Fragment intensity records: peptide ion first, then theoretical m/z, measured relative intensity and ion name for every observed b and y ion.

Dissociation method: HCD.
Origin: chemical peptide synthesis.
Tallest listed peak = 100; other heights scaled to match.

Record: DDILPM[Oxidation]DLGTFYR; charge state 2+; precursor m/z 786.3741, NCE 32
{175.119, 12} y1, {231.061, 33} b2
{338.182, 5} y2, {344.145, 96} b3
{457.229, 4} b4, {485.251, 7} y3
{509.737, 1} y8++, {558.263, 100} y9++
{586.298, 4} y4, {614.805, 8} y10++
{643.320, 30} y5, {756.404, 42} y6
{871.431, 37} y7, {1018.466, 14} y8
{1115.519, 92} y9, {1228.603, 7} y10

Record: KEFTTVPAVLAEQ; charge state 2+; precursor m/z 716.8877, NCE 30
{147.076, 100} y1, {276.119, 25} y2
{347.156, 16} y3, {402.219, 1} b7++
{405.213, 1} b3, {437.737, 5} b8++
{460.240, 18} y4, {487.271, 9} b9++
{506.261, 7} b4, {543.813, 6} b10++
{559.309, 7} y5, {579.332, 3} b11++
{607.309, 8} b5, {630.346, 2} y6
{706.377, 45} b6, {727.398, 45} y7
{803.430, 2} b7, {826.467, 2} y8
{874.467, 16} b8, {973.535, 31} b9
{1086.619, 12} b10, {1157.656, 8} b11
{1286.699, 5} b12

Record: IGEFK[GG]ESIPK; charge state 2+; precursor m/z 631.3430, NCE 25
{147.113, 3} y1, {171.113, 9} b2
{244.166, 100} y2, {300.155, 15} b3
{357.250, 6} y3, {444.282, 9} y4
{447.224, 4} b4, {481.769, 14} y7++
{546.290, 15} y8++, {573.324, 17} y5
{574.801, 44} y9++, {689.362, 11} b5
{815.462, 22} y6, {818.404, 8} b6
{905.436, 13} b7, {962.531, 26} y7
{1018.520, 69} b8, {1091.573, 8} y8
{1115.573, 2} b9, {1148.595, 26} y9

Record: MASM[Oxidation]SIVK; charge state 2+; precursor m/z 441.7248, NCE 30
{147.113, 21} y1, {203.085, 31} b2
{246.181, 16} y2, {290.117, 2} b3
{340.686, 3} y6++, {359.265, 4} y3
{376.205, 4} y7++, {446.297, 14} y4
{524.184, 1} b5, {593.333, 10} y5
{680.365, 100} y6, {751.402, 100} y7

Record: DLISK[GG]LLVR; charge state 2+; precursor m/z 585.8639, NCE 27
{175.119, 14} y1, {229.118, 39} b2
{274.187, 18} y2, {342.202, 13} b3
{371.750, 2} y5++, {387.271, 13} y3
{415.266, 12} y6++, {429.234, 4} b4
{471.808, 50} y7++, {500.355, 16} y4
{528.350, 5} y8++, {671.372, 3} b5
{742.493, 16} y5, {784.456, 4} b6
{829.525, 100} y6, {897.540, 7} b7
{942.609, 30} y7, {996.609, 7} b8

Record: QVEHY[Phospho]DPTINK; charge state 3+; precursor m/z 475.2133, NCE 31
{147.113, 57} y1, {228.134, 10} b2
{261.156, 91} y2, {286.674, 36} y5++
{374.240, 53} y3, {475.287, 36} y4
{534.232, 11} y8++, {572.340, 100} y5
{598.753, 9} y9++, {648.287, 13} y10++
{687.367, 12} y6, {737.265, 4} b5
{930.397, 10} y7

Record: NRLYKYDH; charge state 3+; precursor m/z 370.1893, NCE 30
{156.077, 100} y1, {217.587, 2} y3++
{271.104, 55} y2, {271.151, 80} b2
{281.635, 4} y4++, {363.166, 3} y5++
{384.235, 77} b3, {419.732, 4} b6++
{434.167, 69} y3, {477.246, 9} b7++
{497.759, 3} y7++, {547.299, 42} b4
{562.262, 22} y4, {675.394, 9} b5
{725.325, 3} y5

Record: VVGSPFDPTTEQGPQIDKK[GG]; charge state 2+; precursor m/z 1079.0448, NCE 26
{199.144, 4} b2, {256.166, 2} b3
{261.156, 5} y1, {343.198, 7} b4
{389.251, 12} y2, {440.250, 1} b5
{504.278, 13} y3, {587.319, 3} b6
{617.362, 3} y4, {702.346, 34} b7
{728.376, 13} y12++, {785.889, 4} y13++
{842.473, 8} y6, {899.495, 19} y7
{907.950, 100} y15++, {951.466, 15} y16++
{979.976, 46} y17++, {1001.494, 3} b10
{1027.553, 6} y8, {1029.510, 7} y18++
{1130.536, 4} b11, {1156.596, 8} y9
{1257.643, 7} y10, {1258.595, 6} b12
{1315.616, 2} b13, {1358.691, 3} y11
{1455.744, 55} y12, {1540.728, 1} b15
{1570.771, 8} y13, {1653.812, 2} b16
{1717.839, 2} y14, {1768.839, 2} b17
{1814.892, 8} y15

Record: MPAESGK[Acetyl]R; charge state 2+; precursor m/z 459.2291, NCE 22
{175.119, 1} y1, {229.101, 8} b2
{300.138, 7} b3, {345.182, 3} y6++
{393.709, 100} y7++, {402.246, 4} y3
{429.180, 6} b4, {489.278, 15} y4
{516.212, 2} b5, {618.321, 12} y5
{689.358, 29} y6, {786.410, 32} y7

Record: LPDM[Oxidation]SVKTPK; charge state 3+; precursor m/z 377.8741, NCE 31
{147.113, 25} y1, {211.144, 3} b2
{244.166, 100} y2, {330.208, 1} y6++
{345.213, 34} y3, {403.726, 15} y7++
{461.239, 30} y8++, {473.308, 17} y4
{509.766, 72} y9++, {572.377, 9} y5
{659.409, 27} y6, {806.444, 16} y7
{921.471, 25} y8

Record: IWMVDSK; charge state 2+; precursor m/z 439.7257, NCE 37
{147.113, 24} y1, {234.145, 100} y2
{300.171, 16} b2, {349.172, 56} y3
{448.240, 29} y4, {579.281, 44} y5
{765.360, 16} y6